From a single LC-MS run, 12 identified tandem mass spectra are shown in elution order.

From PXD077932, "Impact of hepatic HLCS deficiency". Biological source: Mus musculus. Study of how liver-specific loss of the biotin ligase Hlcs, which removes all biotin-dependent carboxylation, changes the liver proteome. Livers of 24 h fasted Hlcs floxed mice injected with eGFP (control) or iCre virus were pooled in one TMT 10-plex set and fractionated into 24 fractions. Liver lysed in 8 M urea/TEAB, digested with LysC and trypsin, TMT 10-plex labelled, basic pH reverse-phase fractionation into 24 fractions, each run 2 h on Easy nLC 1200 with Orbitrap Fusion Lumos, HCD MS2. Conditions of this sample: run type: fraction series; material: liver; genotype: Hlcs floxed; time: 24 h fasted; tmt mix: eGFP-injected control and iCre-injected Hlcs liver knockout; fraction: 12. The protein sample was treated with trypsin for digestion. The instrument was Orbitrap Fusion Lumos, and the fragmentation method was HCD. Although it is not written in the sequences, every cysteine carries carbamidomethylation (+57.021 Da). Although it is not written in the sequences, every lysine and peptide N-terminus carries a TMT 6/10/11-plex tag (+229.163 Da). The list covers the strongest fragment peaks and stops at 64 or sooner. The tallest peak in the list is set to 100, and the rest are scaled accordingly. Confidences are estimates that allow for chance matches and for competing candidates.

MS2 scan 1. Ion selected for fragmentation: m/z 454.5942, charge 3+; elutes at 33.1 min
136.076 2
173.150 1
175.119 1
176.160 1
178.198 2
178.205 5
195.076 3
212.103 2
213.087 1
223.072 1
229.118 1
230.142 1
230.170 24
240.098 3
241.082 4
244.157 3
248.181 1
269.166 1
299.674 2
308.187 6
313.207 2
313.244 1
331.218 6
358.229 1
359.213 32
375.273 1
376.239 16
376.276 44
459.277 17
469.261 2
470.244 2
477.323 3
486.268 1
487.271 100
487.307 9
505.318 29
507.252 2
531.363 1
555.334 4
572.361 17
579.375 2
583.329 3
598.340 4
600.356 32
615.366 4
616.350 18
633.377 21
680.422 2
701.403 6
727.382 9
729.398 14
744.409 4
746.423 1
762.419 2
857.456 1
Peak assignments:
  376.276 y1 +K
  505.318 y2 +E
  633.377 y3 +Q
  762.419 y4 +E
  359.213 b1 +E
  487.271 b2 +Q
  600.356 b3 +L
  729.398 b4 +E
  857.456 b5 +Q
  487.307 y2-18
  244.157 y2-18^2
  615.366 y3-18
  616.350 y3-17
  308.187 y3-18^2
  744.409 y4-18
  469.261 b2-18
  470.244 b2-17
  583.329 b3-17
  331.218 a1
  459.277 a2
  572.361 a3
  701.403 a4
  230.170 cleaved tag
Shortlist:
* EQLEQEK, confident, 99%
Formula: C53[13C]8H102N12[15N]2O20
Error: +0.3 ppm
Intensity explained: 82%
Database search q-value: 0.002
Neutral mass: 1360.761 Da

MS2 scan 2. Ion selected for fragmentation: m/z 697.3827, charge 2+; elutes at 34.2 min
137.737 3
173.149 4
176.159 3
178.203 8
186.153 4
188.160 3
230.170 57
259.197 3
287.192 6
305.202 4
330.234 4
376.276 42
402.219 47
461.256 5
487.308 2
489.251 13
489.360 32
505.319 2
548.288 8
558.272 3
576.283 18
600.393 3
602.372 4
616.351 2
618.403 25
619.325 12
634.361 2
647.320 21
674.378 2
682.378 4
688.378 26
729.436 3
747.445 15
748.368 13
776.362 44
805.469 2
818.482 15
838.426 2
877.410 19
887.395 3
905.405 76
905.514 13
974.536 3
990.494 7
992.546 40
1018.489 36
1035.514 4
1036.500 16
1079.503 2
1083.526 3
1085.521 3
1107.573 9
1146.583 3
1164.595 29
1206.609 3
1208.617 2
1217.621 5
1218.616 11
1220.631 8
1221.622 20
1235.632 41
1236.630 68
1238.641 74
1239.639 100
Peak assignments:
  376.276 y1 +K
  489.360 y2 +L
  618.403 y3 +E
  747.445 y4 +E
  818.482 y5 +A
  905.514 y6 +S
  992.546 y7 +S
  1107.573 y8 +D
  287.192 b1 +G
  402.219 b2 +D
  489.251 b3 +S
  576.283 b4 +S
  647.320 b5 +A
  776.362 b6 +E
  905.405 b7 +E
  1018.489 b8 +L
  600.393 y3-18
  729.436 y4-18
  974.536 y7-18
  558.272 b4-18
  887.395 b7-18
  259.197 a1
  461.256 a3
  548.288 a4
  619.325 a5
  748.368 a6
  877.410 a7
  990.494 a8
  688.378 precursor-18^2
  230.170 cleaved tag
Shortlist:
* GDSSAEELK, confident, 99%
Formula: C53[13C]8H102N12[15N]2O22
Error: +0.5 ppm
Intensity explained: 58%
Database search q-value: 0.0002
Neutral mass: 1392.751 Da

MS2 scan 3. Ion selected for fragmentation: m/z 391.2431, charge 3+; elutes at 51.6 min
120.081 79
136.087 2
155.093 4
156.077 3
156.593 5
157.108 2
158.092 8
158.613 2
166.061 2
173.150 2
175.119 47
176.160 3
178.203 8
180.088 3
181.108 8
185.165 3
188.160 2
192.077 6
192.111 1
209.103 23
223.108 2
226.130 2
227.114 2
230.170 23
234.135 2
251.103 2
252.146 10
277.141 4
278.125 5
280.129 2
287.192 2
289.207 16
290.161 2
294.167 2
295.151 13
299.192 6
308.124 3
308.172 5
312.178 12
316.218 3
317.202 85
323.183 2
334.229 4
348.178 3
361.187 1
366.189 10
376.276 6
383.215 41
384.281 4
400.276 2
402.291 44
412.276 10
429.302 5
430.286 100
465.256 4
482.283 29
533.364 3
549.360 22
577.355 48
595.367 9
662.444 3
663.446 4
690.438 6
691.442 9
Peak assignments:
  175.119 y1 +R
  312.178 y2 +H
  156.593 y2^2
  383.215 y3 +A
  192.111 y3^2
  482.283 y4 +V
  595.367 y5 +L
  317.202 b1 +S
  430.286 b2 +I
  577.355 b3 +F
  690.438 b4 +L
  157.108 y1-18
  158.092 y1-17
  294.167 y2-18
  295.151 y2-17
  366.189 y3-17
  465.256 y4-17
  412.276 b2-18
  289.207 a1
  402.291 a2
  549.360 a3
  662.444 a4
  181.108 int. AH-28
  209.103 int. AH
  308.172 int. VAH
  120.081 immonium F
  230.170 cleaved tag
Shortlist:
* SIFLVAHR, confident, 99%
Formula: C52[13C]4H91N14[15N]O12
Error: -0.1 ppm
Intensity explained: 84%
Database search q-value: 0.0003
Neutral mass: 1170.707 Da

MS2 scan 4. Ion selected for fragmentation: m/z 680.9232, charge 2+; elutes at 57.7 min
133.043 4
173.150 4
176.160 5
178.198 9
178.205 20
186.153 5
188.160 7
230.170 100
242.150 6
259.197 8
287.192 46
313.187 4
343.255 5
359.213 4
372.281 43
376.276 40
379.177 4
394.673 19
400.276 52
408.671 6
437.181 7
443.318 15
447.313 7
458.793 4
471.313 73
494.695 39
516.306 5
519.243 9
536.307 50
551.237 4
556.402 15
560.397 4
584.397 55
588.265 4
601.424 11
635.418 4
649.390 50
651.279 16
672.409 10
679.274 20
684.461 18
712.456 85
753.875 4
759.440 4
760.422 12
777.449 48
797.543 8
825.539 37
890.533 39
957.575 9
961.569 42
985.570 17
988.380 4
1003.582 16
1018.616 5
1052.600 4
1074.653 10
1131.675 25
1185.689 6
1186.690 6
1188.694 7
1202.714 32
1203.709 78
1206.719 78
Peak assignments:
  376.276 y1 +K
  536.307 y2 +C
  649.390 y3 +L
  777.449 y4 +Q
  890.533 y5 +L
  961.569 y6 +A
  1074.653 y7 +I
  287.192 b1 +G
  400.276 b2 +I
  471.313 b3 +A
  584.397 b4 +L
  712.456 b5 +Q
  825.539 b6 +L
  985.570 b7 +C
  759.440 y4-18
  760.422 y4-17
  259.197 a1
  372.281 a2
  443.318 a3
  556.402 a4
  684.461 a5
  797.543 a6
  957.575 a7
  672.409 precursor-17^2
  242.150 int. LQ
  313.187 int. ALQ
  133.043 immonium C(cam)
  230.170 cleaved tag
Shortlist:
* GIALQLCK, confident, 99%
Formula: C55[13C]8H111N13[15N]2O15S
Error: +0.3 ppm
Intensity explained: 65%
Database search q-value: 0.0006
Neutral mass: 1359.832 Da

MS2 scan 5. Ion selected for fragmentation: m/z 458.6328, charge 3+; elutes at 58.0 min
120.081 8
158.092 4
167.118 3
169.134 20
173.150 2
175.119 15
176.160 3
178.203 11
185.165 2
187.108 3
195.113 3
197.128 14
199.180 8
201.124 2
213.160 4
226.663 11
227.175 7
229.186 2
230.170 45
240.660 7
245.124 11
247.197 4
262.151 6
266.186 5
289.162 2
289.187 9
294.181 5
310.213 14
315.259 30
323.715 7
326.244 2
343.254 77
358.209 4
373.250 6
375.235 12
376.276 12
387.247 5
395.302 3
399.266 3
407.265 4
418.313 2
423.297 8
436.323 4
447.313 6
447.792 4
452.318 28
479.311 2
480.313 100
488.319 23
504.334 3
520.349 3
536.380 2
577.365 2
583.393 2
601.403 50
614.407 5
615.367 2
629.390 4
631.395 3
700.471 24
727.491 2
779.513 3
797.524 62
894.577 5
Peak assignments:
  175.119 y1 +R
  262.151 y2 +S
  375.235 y3 +I
  488.319 y4 +L
  601.403 y5 +L
  700.471 y6 +V
  797.524 y7 +P
  399.266 y7^2
  894.577 y8 +P
  447.792 y8^2
  343.254 b1 +L
  480.313 b2 +H
  240.660 b2^2
  577.365 b3 +P
  289.187 b3^2
  387.247 b5^2 +PV
  158.092 y1-17
  245.124 y2-17
  358.209 y3-17
  583.393 y5-18
  779.513 y7-18
  315.259 a1
  452.318 a2
  167.118 int. PP-28
  169.134 int. PV-28
  185.165 int. VL-28
  195.113 int. PP
  197.128 int. PV
  199.180 int. LL-28
  201.124 int. IS
  213.160 int. VL
  227.175 int. LL
  294.181 int. PPV
  310.213 int. PVL
  326.244 int. VLL
  407.265 int. PPVL
  423.297 int. PVLL
  520.349 int. PPVLL
  536.380 int. PVLLI
  230.170 cleaved tag
Shortlist:
* LHPPVLLISR, confident, 99%
Formula: C62[13C]4H113N16[15N]O14
Error: +0.6 ppm
Intensity explained: 85%
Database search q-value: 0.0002
Neutral mass: 1372.877 Da

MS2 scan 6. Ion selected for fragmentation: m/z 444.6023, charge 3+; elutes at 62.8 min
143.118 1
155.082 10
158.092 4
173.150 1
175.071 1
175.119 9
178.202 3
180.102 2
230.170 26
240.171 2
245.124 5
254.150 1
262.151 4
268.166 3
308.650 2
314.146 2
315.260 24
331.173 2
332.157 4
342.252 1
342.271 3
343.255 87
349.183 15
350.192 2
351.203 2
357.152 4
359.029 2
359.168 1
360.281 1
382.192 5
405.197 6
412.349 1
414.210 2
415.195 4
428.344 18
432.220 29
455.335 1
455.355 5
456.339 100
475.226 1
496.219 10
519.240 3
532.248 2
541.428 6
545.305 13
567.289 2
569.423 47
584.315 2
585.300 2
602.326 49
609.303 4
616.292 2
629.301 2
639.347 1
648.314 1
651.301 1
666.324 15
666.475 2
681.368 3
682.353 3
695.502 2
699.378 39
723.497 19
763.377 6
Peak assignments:
  175.119 y1 +R
  262.151 y2 +S
  349.183 y3 +S
  496.219 y4 +M[+15.9949]
  609.303 y5 +L
  666.324 y6 +G
  763.377 y7 +P
  382.192 y7^2
  343.255 b1 +L
  456.339 b2 +I
  569.423 b3 +L
  666.475 b4 +P
  723.497 b5 +G
  158.092 y1-17
  245.124 y2-17
  331.173 y3-18
  332.157 y3-17
  432.220 y4-64
  545.305 y5-64
  602.326 y6-64
  648.314 y6-18
  699.378 y7-64
  350.192 y7-64^2
  315.260 a1
  428.344 a2
  541.428 a3
  695.502 a5
  155.082 int. PG
  175.071 int. SS
  268.166 int. LPG
  230.170 cleaved tag
Shortlist:
* LILPGLM[+15.9949]SSR, confident, 99%
Formula: C56[13C]4H107N14[15N]O16S
Error: +0.4 ppm
Intensity explained: 89%
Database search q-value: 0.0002
Neutral mass: 1330.785 Da

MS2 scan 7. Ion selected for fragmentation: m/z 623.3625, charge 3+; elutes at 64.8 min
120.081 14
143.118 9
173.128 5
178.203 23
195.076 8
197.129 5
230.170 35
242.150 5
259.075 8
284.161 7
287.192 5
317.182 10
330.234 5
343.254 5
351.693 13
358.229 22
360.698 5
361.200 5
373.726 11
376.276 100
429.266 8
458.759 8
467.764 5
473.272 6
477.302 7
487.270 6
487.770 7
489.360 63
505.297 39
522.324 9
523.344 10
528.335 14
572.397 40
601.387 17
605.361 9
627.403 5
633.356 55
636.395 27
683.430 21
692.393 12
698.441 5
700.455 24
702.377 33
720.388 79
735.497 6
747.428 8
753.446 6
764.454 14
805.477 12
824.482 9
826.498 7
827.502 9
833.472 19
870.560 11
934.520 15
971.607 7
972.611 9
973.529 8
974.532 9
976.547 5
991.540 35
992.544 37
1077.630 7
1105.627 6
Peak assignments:
  376.276 y1 +K
  489.360 y2 +L
  636.395 y3 +M[+15.9949]
  764.454 y4 +Q
  287.192 b1 +G
  358.229 b2 +A
  505.297 b3 +F
  633.356 b4 +Q
  720.388 b5 +S
  833.472 b6 +L
  934.520 b7 +T
  991.540 b8 +G
  572.397 y3-64
  700.455 y4-64
  747.428 y4-17
  870.560 y6-64
  971.607 y7-64
  702.377 b5-18
  973.529 b8-18
  330.234 a2
  477.302 a3
  605.361 a4
  692.393 a5
  805.477 a6
  242.150 int. LQ
  120.081 immonium F
  230.170 cleaved tag
  974.532 b8-18+i
  992.544 b8+i
Shortlist:
* GAFQSLTGLQM[+15.9949]LK, confident, 99%
Formula: C78[13C]8H144N18[15N]2O23S
Error: +0.7 ppm
Intensity explained: 72%
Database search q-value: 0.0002
Neutral mass: 1867.066 Da

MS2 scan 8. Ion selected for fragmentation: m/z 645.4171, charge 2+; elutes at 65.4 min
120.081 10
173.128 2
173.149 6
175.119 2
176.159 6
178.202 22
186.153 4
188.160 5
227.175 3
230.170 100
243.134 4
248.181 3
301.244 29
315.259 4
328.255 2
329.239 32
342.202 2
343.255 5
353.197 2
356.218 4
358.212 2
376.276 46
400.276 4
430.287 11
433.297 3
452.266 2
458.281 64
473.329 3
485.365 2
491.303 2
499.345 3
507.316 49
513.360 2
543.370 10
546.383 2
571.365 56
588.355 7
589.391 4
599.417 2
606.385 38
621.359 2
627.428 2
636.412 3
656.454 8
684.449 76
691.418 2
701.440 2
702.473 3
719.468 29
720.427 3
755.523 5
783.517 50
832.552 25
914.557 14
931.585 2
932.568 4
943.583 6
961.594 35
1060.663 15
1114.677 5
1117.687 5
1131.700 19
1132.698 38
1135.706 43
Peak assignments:
  376.276 y1 +K
  507.316 y2 +M
  606.385 y3 +V
  719.468 y4 +L
  832.552 y5 +L
  961.594 y6 +E
  329.239 b1 +V
  458.281 b2 +E
  571.365 b3 +L
  684.449 b4 +L
  783.517 b5 +V
  914.557 b6 +M
  943.583 y6-18
  301.244 a1
  430.287 a2
  543.370 a3
  656.454 a4
  755.523 a5
  636.412 precursor-18^2
  227.175 int. LL
  243.134 int. EL
  356.218 int. ELL
  230.170 cleaved tag
Shortlist:
* VELLVMK, confident, 99%
Formula: C54[13C]8H110N10[15N]2O14S
Error: +0.2 ppm
Intensity explained: 73%
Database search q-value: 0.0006
Neutral mass: 1288.820 Da

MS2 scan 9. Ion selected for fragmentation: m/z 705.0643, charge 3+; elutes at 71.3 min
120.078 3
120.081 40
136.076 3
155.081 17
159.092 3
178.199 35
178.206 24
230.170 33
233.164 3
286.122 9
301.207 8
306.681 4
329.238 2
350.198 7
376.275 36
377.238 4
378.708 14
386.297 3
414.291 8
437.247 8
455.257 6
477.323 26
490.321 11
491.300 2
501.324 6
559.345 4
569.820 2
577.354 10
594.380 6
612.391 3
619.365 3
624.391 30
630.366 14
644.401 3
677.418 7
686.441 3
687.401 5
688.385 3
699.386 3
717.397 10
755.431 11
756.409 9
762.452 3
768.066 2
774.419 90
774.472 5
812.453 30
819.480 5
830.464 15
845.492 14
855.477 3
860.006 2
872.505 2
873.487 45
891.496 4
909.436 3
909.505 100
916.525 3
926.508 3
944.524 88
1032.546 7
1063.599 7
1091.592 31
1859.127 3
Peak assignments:
  376.275 y1 +K
  477.323 y2 +T
  624.391 y3 +F
  755.431 y4 +M
  812.453 y5 +G
  909.505 y6 +P
  455.257 y6^2
  301.207 b1 +A
  414.291 b2 +I
  501.324 b3 +S
  630.366 b4 +E
  717.397 b5 +S
  774.419 b6 +G
  873.487 b7 +V
  944.524 b8 +A
  1091.592 b9 +F
  891.496 y6-18
  756.409 b6-18
  855.477 b7-18
  926.508 b8-18
  386.297 a2
  845.492 a7
  916.525 a8
  1063.599 a9
  699.386 precursor-17^3
  155.081 int. PG
  286.122 int. PGM
  120.081 immonium F
  230.170 cleaved tag
Shortlist:
* AISESGVAFIPGMFTK, confident, 99%
Formula: C92[13C]8H159N19[15N]2O26S
Error: +0.7 ppm
Intensity explained: 76%
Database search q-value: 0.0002
Neutral mass: 2112.171 Da

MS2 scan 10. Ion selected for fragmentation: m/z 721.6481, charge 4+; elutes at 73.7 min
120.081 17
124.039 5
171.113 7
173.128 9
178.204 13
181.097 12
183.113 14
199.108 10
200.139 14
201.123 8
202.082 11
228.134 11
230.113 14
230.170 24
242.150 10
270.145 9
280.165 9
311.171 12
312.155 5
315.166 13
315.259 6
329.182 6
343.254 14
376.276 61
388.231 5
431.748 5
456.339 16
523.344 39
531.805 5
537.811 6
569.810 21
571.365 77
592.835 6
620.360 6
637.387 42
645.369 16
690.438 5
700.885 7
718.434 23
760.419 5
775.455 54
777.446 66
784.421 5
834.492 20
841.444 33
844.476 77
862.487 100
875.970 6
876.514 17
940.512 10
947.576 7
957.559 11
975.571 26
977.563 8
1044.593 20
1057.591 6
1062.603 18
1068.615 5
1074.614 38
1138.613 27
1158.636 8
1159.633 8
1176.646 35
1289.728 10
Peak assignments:
  376.276 y1 +K
  523.344 y2 +F
  637.387 y3 +N
  784.421 y4 +M[+15.9949]
  841.444 y5 +G
  940.512 y6 +V
  1138.613 y8 +PT
  569.810 y8^2
  343.254 b1 +L
  456.339 b2 +L
  571.365 b3 +D
  718.434 b4 +F
  775.455 b5 +G
  862.487 b6 +S
  975.571 b7 +L
  1062.603 b8 +S
  1176.646 b9 +N
  1289.728 b10 +L
  620.360 y3-17
  777.446 y5-64
  876.514 y6-64
  977.563 y7-64
  1074.614 y8-64
  537.811 y8-64^2
  844.476 b6-18
  957.559 b7-18
  1044.593 b8-18
  1158.636 b9-18
  315.259 a1
  690.438 a4
  834.492 a6
  947.576 a7
  171.113 int. PT-28
  173.128 int. SL-28
  181.097 int. PT-18
  183.113 int. SL-18
  199.108 int. PT
  200.139 int. NL-28
  201.123 int. SL
  202.082 int. SN
  228.134 int. NL
  230.113 int. TQ
  242.150 int. LQ
  311.171 int. QVT-18
  315.166 int. LSN
  329.182 int. QVT
  120.081 immonium F
  230.170 cleaved tag
  1159.633 b9-18+i
Shortlist:
* LLDFGSLSNLQVTQPTVGM[+15.9949]NFK, confident, 99%
Formula: C124[13C]8H213N29[15N]2O38S
Error: +0.5 ppm
Intensity explained: 91%
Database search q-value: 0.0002
Neutral mass: 2882.563 Da

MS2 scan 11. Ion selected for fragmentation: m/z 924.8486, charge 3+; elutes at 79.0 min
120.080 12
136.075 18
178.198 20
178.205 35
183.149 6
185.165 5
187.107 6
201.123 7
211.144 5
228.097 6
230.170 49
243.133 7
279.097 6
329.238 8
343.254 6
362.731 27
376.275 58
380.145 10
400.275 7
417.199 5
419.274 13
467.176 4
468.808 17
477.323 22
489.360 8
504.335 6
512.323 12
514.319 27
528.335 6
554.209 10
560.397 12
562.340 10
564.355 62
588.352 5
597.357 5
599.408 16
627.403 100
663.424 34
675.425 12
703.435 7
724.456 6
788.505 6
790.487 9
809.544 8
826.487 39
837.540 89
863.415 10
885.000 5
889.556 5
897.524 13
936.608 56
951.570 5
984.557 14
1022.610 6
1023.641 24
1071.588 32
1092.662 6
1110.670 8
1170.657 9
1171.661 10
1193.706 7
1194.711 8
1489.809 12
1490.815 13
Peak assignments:
  376.275 y1 +K
  477.323 y2 +T
  564.355 y3 +S
  663.424 y4 +V
  826.487 y5 +Y
  897.524 y6 +A
  984.557 y7 +S
  1071.588 y8 +S
  1170.657 y9 +V
  329.238 b1 +V
  400.275 b2 +A
  514.319 b3 +N
  627.403 b4 +L
  724.456 b5 +P
  837.540 b6 +L
  936.608 b7 +V
  1023.641 b8 +S
  1110.670 b9 +S
  1489.809 b12 +TYD
  1092.662 b9-18
  1193.706 b10-18
  599.408 a4
  809.544 a6
  183.149 int. LP-28
  187.107 int. VS
  211.144 int. LP
  279.097 int. YD
  380.145 int. TYD
  467.176 int. STYD
  136.075 immonium Y
  230.170 cleaved tag
  1171.661 y9+i
  1194.711 b10-18+i
  1490.815 b12+i
Shortlist:
* VANLPLVSSTYDLVSSAYVSTK, confident, 99%
Formula: C120[13C]8H208N26[15N]2O39
Error: -4.4 ppm
Intensity explained: 73%
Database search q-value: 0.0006
Neutral mass: 2771.524 Da

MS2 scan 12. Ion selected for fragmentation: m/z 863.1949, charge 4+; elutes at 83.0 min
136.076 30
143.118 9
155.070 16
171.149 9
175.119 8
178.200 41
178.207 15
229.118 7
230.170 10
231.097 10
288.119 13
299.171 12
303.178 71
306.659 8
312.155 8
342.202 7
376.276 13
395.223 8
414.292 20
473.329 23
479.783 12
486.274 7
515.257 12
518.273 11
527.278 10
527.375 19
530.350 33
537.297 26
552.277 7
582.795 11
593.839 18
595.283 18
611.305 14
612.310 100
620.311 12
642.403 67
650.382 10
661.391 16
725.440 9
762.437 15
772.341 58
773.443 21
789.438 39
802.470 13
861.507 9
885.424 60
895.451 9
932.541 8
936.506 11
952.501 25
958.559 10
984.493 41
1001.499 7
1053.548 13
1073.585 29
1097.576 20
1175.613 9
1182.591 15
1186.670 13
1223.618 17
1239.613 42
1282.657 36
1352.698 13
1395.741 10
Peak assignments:
  175.119 y1 +R
  303.178 y2 +Q
  515.257 y4 +PD
  612.310 y5 +P
  306.659 y5^2
  772.341 y6 +C
  885.424 y7 +L
  984.493 y8 +V
  1097.576 y9 +L
  1282.657 y11 +GQ
  1395.741 y12 +I
  414.292 b2 +AL
  527.375 b3 +I
  642.403 b4 +D
  789.438 b5 +M[+15.9949]
  952.501 b6 +Y
  1053.548 b7 +T
  1182.591 b8 +E
  1239.613 b9 +G
  1352.698 b10 +I
  595.283 y5-17
  725.440 b5-64
  1175.613 b9-64
  229.118 int. ID
  231.097 int. TE
  288.119 int. TEG
  299.171 int. IGQ
  342.202 int. LID
  486.274 int. LVLC
  136.076 immonium Y
  230.170 cleaved tag
Shortlist:
* ALIDM[+15.9949]YTEGILDLTEMIGQLVLCPPDQR, confident, 99%
Formula: C148[13C]4H250N35[15N]O48S3
Error: +0.3 ppm
Intensity explained: 63%
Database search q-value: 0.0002
Neutral mass: 3448.750 Da